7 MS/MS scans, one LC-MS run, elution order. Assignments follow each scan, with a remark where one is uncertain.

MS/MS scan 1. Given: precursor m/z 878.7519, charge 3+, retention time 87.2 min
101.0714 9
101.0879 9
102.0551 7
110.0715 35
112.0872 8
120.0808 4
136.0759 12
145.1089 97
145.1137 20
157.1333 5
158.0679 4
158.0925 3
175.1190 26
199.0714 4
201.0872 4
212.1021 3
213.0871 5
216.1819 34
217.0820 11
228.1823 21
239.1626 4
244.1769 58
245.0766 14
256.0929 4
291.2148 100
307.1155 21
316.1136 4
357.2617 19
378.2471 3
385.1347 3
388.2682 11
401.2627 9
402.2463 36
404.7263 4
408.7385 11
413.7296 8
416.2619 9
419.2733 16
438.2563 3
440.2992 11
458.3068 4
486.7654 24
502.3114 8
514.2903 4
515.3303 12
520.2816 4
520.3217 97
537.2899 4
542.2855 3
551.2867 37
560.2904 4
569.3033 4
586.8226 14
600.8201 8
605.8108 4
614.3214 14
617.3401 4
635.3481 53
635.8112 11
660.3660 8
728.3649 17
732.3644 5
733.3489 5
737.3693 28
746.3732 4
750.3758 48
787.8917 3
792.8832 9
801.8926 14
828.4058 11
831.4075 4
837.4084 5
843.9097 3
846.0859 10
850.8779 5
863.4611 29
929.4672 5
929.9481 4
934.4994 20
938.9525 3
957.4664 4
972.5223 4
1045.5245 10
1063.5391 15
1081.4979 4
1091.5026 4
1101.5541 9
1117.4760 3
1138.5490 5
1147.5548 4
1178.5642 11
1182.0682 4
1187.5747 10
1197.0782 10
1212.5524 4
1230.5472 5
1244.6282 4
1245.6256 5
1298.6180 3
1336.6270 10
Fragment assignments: y1 +K[+144.1021] at 291.2148, y2 +Q at 419.2733, y3 +T at 520.3217, y4 +D at 635.3481, y5 +D at 750.3758, y6 +L at 863.4611, y7 +A at 934.4994, y8 +E at 1063.5391, y9 +D at 1178.5642, y11 +GT at 1336.6270, b1 +[+144.1021]-V at 244.1769, b2 +I at 357.2617, b3 +T at 458.3068, b5 +SD at 660.3660, b6²⁺ +R at 408.7385, b10 at 1298.6180, b14²⁺ at 850.8779, y2-H2O at 401.2627, y2-NH3 at 402.2463, y3-H2O at 502.3114, y4-H2O at 617.3401, y5-H2O at 732.3644, y5-NH3 at 733.3489, y8-H2O at 1045.5245, y16-H3PO4²⁺ at 938.9525, b3-H2O at 440.2992, b8-H3PO4 at 972.5223, b8-H3PO4²⁺ at 486.7654, b9-H3PO4²⁺ at 551.2867, b10-H3PO4²⁺ at 600.8201, b13-H3PO4²⁺ at 737.3693, b14-H3PO4²⁺ at 801.8926, b15-H3PO4²⁺ at 837.4084, a1 at 216.1819, parent-H3PO4³⁺ at 846.0859, internal TD-H2O at 199.0714, internal EA at 201.0872, internal TD at 217.0820, internal DE at 245.0766, internal DEA at 316.1136, Q immonium at 101.0714, E immonium at 102.0551, R-NH3 immonium at 112.0872, whole tag at 145.1089
Best hit: [+144.1021]-VITSDRSS[+79.9663]EVGTDEALDDTQK[+144.1021], moderate or [+144.1021]-VITSDRS[+79.9663]SEVGTDEALDDTQK[+144.1021], very low
These differ only in where the modification sits.
Protein match: STE20-like serine/threonine-protein kinase (Slk, O54988)
Location: 536-556
Organism: Mus musculus

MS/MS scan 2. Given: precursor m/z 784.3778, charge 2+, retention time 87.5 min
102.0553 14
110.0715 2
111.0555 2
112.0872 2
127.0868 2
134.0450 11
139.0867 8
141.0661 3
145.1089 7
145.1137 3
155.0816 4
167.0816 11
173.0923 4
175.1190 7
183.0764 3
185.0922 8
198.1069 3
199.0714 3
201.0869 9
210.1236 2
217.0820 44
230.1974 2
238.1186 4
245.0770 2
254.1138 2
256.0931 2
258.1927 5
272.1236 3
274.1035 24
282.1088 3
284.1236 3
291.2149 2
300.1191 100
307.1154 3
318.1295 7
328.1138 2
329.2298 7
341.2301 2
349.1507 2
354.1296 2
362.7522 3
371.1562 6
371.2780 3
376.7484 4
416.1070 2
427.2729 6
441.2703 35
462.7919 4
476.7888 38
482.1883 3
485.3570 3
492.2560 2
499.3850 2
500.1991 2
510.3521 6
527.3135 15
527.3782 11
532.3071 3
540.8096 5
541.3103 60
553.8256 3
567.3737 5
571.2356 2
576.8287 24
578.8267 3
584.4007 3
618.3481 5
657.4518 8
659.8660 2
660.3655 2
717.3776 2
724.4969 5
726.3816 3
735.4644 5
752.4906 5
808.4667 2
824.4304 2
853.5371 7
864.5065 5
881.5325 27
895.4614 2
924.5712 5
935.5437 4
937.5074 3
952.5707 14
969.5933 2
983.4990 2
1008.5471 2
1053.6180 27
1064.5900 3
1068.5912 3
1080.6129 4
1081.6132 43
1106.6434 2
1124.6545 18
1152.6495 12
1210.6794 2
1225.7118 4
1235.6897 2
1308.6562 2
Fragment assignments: y1 +D at 134.0450, y3 +TT[+79.9663] at 416.1070, b1 +[+144.1021]-L at 258.1927, b2 +I at 371.2780, b3 +R at 527.3782, b4 +G at 584.4007, b6 +PA at 752.4906, b6²⁺ at 376.7484, b7 +E at 881.5325, b7²⁺ at 441.2703, b8 +A at 952.5707, b8²⁺ at 476.7888, b9 +E at 1081.6132, b9²⁺ at 541.3103, b10 +A at 1152.6495, b10²⁺ at 576.8287, y2-H3PO4 at 217.0820, y3-H3PO4 at 318.1295, b3-NH3 at 510.3521, b4-NH3 at 567.3737, b6-NH3 at 735.4644, b7-NH3 at 864.5065, b8-NH3 at 935.5437, b9-NH3 at 1064.5900, b9-H2O²⁺ at 532.3071, b11-H2O at 1235.6897, b11-H2O²⁺ at 618.3481, a1 at 230.1974, a3 at 499.3850, a6 at 724.4969, a7 at 853.5371, a8 at 924.5712, a9 at 1053.6180, a10 at 1124.6545, internal GP-CO at 127.0868, internal GP at 155.0816, internal AT at 173.0923, internal AE-H2O at 183.0764, internal AE at 201.0869, internal AEA-H2O at 254.1138, internal AEA at 272.1236, E immonium at 102.0553, R-NH3 immonium at 112.0872, whole tag at 145.1089
Best hit: [+144.1021]-LIRGPAEAEATT[+79.9663]D, low or [+144.1021]-LIRGPAEAEAT[+79.9663]TD, low
These differ only in where the modification sits.
Protein match: Twinfilin-1 (Twf1, Q91YR1)
Location: 338-350
Organism: Mus musculus

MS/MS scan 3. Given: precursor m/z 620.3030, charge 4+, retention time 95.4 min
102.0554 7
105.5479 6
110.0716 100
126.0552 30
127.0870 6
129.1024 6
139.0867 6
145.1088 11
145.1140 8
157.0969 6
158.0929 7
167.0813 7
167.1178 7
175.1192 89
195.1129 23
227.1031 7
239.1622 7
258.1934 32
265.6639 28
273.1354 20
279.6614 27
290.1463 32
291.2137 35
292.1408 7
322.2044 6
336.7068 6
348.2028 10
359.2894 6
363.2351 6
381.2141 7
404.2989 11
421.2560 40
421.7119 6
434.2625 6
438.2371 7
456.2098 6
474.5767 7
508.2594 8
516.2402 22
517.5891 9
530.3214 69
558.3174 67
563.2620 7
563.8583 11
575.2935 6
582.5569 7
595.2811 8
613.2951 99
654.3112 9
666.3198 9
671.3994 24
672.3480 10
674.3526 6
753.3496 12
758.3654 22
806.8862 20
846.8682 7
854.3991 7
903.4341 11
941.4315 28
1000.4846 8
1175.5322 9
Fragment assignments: y1 +R at 175.1192, y2 +D at 290.1463, y4 +PE at 516.2402, y5 +P at 613.2951, b1 +[+144.1021]-L at 258.1934, b2 +Y at 421.2560, b3 +H at 558.3174, b3²⁺ at 279.6614, b4 +L at 671.3994, y1-NH3 at 158.0929, y5-H2O at 595.2811, y7-H3PO4 at 753.3496, y8-H3PO4 at 854.3991, y9-H3PO4 at 941.4315, y11-H3PO4 at 1175.5322, y13-H3PO4²⁺ at 666.3198, y15-H3PO4²⁺ at 758.3654, y16-H3PO4²⁺ at 806.8862, y16-H2O²⁺ at 846.8682, a3 at 530.3214, internal VG-CO at 129.1024, internal VG at 157.0969, internal PP-CO at 167.1178, internal PP at 195.1129, internal PE at 227.1031, internal GPH at 292.1408, internal HLP at 348.2028, internal PPSV at 381.2141, internal PPSVG at 438.2371, internal PSVGPH at 575.2935, E immonium at 102.0554, H immonium at 110.0716, whole tag at 145.1088
Best hit: [+144.1021]-LYHLPPPSVGPHSTAS[+79.9663]PPEDR, high
Cleavages seen: 8 of 20
Protein match: Neuron navigator 1 (Nav1, Q8CH77)
Location: 1809-1829
Organism: Mus musculus
Order not fixed by the main ion series: P5-S16, P18-E19

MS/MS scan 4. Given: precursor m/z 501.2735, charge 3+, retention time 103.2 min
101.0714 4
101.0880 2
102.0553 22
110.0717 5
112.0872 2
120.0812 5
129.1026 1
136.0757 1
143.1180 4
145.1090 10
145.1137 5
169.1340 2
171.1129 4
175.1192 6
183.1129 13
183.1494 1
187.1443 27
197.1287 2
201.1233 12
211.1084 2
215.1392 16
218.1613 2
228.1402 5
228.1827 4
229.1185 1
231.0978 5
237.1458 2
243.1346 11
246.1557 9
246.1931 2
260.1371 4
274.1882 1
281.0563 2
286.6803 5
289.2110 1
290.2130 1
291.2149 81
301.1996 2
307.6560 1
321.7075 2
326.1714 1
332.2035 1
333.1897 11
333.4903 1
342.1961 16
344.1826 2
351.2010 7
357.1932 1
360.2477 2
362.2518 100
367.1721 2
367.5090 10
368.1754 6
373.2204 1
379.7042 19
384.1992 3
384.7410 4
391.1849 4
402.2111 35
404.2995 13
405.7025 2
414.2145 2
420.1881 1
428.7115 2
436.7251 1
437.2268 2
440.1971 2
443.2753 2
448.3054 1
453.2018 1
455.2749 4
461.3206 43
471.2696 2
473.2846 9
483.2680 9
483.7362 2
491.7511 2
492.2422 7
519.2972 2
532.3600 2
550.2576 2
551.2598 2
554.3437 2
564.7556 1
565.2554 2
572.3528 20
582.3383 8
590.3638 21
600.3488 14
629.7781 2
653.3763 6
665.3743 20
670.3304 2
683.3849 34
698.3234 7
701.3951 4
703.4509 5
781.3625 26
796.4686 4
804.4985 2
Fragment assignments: y1 +K[+144.1021] at 291.2149, y2 +A at 362.2518, y3 +V at 461.3206, y4 +E at 590.3638, y5 +L at 703.4509, y6 +T at 804.4985, b1 +[+144.1021]-T at 246.1557, b2 +S at 333.1897, b5 +S[+79.9663]VV at 698.3234, y1-NH3 at 274.1882, y4-H2O at 572.3528, y4-H2O²⁺ at 286.6803, y7-H2O²⁺ at 443.2753, b3-H3PO4 at 402.2111, b5-H3PO4 at 600.3488, b6-H3PO4 at 701.3951, b6-H2O at 781.3625, a1 at 218.1613, a5 at 670.3304, internal VA-CO at 143.1180, internal VA at 171.1129, internal VT-H2O at 183.1129, internal TL-CO at 187.1443, internal TL-H2O at 197.1287, internal VT at 201.1233, internal EV-H2O at 211.1084, internal TL at 215.1392, internal EV at 229.1185, internal LE at 243.1346, internal TLE-H2O at 326.1714, internal TLE at 344.1826, E immonium at 102.0553, whole tag at 145.1090
Best hit: [+144.1021]-TSS[+79.9663]VVTLEVAK[+144.1021], high
Cleavages seen: 8 of 10
Protein match: Afadin (Afdn, Q9QZQ1)
Location: 1081-1091
Organism: Mus musculus
Order not fixed by the main ion series: S3-V5

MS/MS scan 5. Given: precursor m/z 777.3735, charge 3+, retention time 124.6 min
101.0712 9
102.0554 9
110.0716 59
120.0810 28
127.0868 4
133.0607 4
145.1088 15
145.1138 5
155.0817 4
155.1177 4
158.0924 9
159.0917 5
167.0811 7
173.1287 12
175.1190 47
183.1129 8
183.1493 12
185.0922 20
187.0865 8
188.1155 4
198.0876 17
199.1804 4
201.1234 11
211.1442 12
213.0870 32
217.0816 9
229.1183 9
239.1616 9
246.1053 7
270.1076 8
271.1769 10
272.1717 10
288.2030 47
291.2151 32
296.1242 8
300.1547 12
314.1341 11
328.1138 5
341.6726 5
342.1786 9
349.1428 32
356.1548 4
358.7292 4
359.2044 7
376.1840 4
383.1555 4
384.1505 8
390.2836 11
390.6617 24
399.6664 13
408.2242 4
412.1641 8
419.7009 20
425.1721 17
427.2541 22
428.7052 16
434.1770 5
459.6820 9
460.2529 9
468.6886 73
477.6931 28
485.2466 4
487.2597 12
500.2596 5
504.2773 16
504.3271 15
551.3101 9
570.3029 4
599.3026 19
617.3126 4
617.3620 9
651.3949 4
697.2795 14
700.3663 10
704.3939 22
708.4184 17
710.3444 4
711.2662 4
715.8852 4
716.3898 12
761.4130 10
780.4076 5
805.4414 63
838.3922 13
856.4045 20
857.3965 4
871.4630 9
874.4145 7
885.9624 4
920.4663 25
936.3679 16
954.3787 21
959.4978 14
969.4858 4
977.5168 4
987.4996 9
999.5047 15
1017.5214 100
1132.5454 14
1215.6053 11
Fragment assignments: y1 +R at 175.1190, y2 +L at 288.2030, y4 +SE at 504.2773, y5 +L at 617.3620, y6 +S at 704.3939, y7 +T at 805.4414, y8 +D at 920.4663, y9 +P at 1017.5214, y10 +D at 1132.5454, b5 at 697.2795, b5²⁺ at 349.1428, b6²⁺ +T at 399.6664, y1-NH3 at 158.0924, y2-NH3 at 271.1769, y9-H2O at 999.5047, y9-H2O²⁺ at 500.2596, b3-H3PO4 at 427.2541, b5-H3PO4 at 599.3026, b5-H3PO4²⁺ at 300.1547, b6-H2O²⁺ at 390.6617, b7-H2O²⁺ at 434.1770, b8-H3PO4 at 874.4145, b8-H2O at 954.3787, b8-H2O²⁺ at 477.6931, b9-H3PO4 at 987.4996, b11-H3PO4 at 1215.6053, internal SL-CO at 173.1287, internal SL-H2O at 183.1129, internal DP-CO at 185.0922, internal SL at 201.1234, internal DP at 213.0870, internal DT at 217.0816, internal ID at 229.1183, internal PDT-H2O at 296.1242, internal PDT at 314.1341, internal DPD at 328.1138, E immonium at 102.0554, whole tag at 145.1088
Best hit: [+144.1021]-RGS[+79.9663]GDTSSLIDPDTSLSELR, very high
Cleavages seen: 11 of 19
Protein match: Leucine-rich repeat flightless-interacting protein 2 (Lrrfip2, Q91WK0)
Location: 109-128
Organism: Mus musculus
Order not fixed by the main ion series: R1-D5, S7-I10, S17-E18

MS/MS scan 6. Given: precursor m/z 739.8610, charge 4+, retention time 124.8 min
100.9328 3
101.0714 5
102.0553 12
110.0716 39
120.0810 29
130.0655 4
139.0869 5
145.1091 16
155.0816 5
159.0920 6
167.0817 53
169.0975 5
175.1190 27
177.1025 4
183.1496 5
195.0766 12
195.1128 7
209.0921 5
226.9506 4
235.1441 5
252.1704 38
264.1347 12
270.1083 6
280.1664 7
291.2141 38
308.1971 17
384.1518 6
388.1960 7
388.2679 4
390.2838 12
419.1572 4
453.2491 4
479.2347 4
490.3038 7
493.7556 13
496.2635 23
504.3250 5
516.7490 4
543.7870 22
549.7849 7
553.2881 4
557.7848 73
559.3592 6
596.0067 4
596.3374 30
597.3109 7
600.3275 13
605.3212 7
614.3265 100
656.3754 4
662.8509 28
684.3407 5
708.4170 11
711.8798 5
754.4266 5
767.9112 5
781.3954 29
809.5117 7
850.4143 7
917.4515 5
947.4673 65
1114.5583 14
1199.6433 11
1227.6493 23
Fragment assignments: y1 +R at 175.1190, y4 +PHS at 496.2635, y5 +T at 597.3109, y6 +S at 684.3407, y7 +P at 781.3954, b2 +[+144.1021]-QD at 388.1960, b7²⁺ at 493.7556, b8 +Q at 1114.5583, b8²⁺ at 557.7848, b9 +L at 1227.6493, b9²⁺ at 614.3265, b10²⁺ +P at 662.8509, y4-NH3 at 479.2347, y8-H3PO4 at 850.4143, y9-H3PO4 at 947.4673, b9-H2O²⁺ at 605.3212, a9 at 1199.6433, internal PP at 195.1128, internal LPP at 308.1971, Q immonium at 101.0714, E immonium at 102.0553, H immonium at 110.0716, whole tag at 145.1091
Best hit: [+144.1021]-QDLRAEEQLPPLLS[+79.9663]PPS[+79.9663]PSTPHSR, very high
Cleavages seen: 10 of 23
Order not fixed by the main ion series: Q1-D2, L3-E7, P11-S17, P21-S23

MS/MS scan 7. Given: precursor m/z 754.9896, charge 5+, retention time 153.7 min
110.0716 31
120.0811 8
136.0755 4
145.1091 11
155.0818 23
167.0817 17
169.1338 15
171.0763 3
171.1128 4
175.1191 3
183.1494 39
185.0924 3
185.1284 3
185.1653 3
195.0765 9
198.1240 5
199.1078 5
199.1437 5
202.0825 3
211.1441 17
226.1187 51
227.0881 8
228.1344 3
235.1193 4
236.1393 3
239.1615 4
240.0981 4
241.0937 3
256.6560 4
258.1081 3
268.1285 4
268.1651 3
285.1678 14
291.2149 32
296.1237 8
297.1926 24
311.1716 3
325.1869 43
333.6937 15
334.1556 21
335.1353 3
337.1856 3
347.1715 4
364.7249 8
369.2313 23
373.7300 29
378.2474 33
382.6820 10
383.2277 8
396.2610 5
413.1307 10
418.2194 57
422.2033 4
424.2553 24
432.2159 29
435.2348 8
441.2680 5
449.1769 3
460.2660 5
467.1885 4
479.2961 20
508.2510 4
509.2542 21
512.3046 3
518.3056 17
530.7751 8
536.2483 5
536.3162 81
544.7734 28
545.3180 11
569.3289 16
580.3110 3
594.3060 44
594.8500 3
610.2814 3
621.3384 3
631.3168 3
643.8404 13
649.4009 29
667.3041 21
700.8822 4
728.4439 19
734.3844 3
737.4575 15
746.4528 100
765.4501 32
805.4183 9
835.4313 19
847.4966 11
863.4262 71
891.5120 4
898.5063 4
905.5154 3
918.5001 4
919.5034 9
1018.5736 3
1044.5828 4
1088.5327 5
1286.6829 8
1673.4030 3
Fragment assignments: y1 +K[+144.1021] at 291.2149, y2 +S at 378.2474, y3 +T at 479.2961, y4 +G at 536.3162, y5 +L at 649.4009, y6 +P at 746.4528, y6²⁺ at 373.7300, y7 +T at 847.4966, y7²⁺ at 424.2553, b4 at 610.2814, b5 +G at 667.3041, b5²⁺ at 334.1556, b6²⁺ +P at 382.6820, b7 +V at 863.4262, b7²⁺ at 432.2159, b9²⁺ +PG at 509.2542, b10 +A at 1088.5327, b10²⁺ at 544.7734, b11²⁺ +V at 594.3060, b12 +V at 1286.6829, b12²⁺ at 643.8404, y4-H2O at 518.3056, y6-H2O at 728.4439, y6-H2O²⁺ at 364.7249, b3-H3PO4 at 441.2680, b4-H3PO4 at 512.3046, b4-H3PO4²⁺ at 256.6560, b5-H3PO4 at 569.3289, b5-H3PO4²⁺ at 285.1678, b6-H3PO4²⁺ at 333.6937, b7-H3PO4 at 765.4501, b7-H3PO4²⁺ at 383.2277, b9-H3PO4²⁺ at 460.2660, b11-H3PO4²⁺ at 545.3180, b12-H3PO4²⁺ at 594.8500, a7 at 835.4313, internal GP at 155.0818, internal PS-H2O at 167.0817, internal AV at 171.1128, internal LP-CO at 183.1494, internal PS at 185.0924, internal IA at 185.1284, internal PT at 199.1078, internal VV at 199.1437, internal NS at 202.0825, internal LP at 211.1441, internal AGP at 226.1187, internal GAV at 228.1344, internal HP at 235.1193, internal AEG-H2O at 240.0981, internal AEG at 258.1081, internal PLG at 268.1651, internal AGPV at 325.1869, internal LHPS at 435.2348, H immonium at 110.0716, whole tag at 145.1091
Best hit: [+144.1021]-RAS[+79.9663]AGPVPGAVVIAEGLHPSLPS[+79.9663]PTGNSTPLGTSK[+144.1021], low or [+144.1021]-RAS[+79.9663]AGPVPGAVVIAEGLHPS[+79.9663]LPSPTGNSTPLGTSK[+144.1021], very low or [+144.1021]-RAS[+79.9663]AGPVPGAVVIAEGLHPSLPSPTGNS[+79.9663]TPLGTSK[+144.1021], very low or [+144.1021]-RAS[+79.9663]AGPVPGAVVIAEGLHPSLPSPT[+79.9663]GNSTPLGTSK[+144.1021], very low
These differ only in where the modification sits.
Protein match: TBC1 domain family member 10B (Tbc1d10b, Q8BHL3)
Location: 671-705
Organism: Mus musculus

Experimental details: The sample was obtained from Mus musculus. Experimental condition: material: primary astrocytes; extract: singly phosphorylated peptides; fraction: 2. enzyme=trypsin. The data come from Q Exactive.